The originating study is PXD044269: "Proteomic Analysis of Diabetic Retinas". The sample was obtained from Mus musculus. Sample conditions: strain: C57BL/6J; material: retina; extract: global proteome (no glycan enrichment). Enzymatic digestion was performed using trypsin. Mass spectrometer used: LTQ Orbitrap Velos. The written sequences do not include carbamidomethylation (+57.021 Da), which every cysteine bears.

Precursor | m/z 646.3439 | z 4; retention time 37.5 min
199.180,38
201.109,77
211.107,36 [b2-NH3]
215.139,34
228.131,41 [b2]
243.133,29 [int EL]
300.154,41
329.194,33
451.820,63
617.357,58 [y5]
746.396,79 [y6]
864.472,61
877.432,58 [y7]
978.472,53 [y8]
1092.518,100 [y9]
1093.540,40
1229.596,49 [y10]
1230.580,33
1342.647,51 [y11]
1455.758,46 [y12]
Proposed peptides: {"VQAELDETKIILHNTMESLLER": "90%"}
Mods: none; Calculated mass: 2581.3422 Da; Error: +1.7 ppm; Matched intensity: 59%; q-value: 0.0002; Organism: Mus musculus; Measured neutral mass: 2581.346 Da